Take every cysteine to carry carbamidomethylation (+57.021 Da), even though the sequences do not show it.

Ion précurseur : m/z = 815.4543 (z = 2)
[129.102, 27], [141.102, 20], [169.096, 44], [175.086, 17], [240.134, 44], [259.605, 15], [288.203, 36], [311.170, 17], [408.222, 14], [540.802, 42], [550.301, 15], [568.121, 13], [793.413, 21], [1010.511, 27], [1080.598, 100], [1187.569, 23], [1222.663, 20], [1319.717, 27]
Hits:
- AAPAPAAPPSPSVIDLR: 85%
Modifications: none
Calculated mass: 1628.8886 Da
Bonds covered: 5 of 16
Precursor neutral mass: 1628.894 Da
Order taken from the database: A1-P3, P8-D15, L16-R17
Fragment assignments: 141.102 = int AP-28, 169.096 = int AP, 240.134 = b3, 288.203 = y2, 311.170 = b4, 408.222 = b5, 540.802 = y10^2, 550.301 = b7, 1080.598 = y10, 1222.663 = y12, 1319.717 = y13

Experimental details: Organism of origin: Aspergillus brasiliensis CBS 101740. The digesting enzyme was trypsin. Which instrument? Q Exactive HF.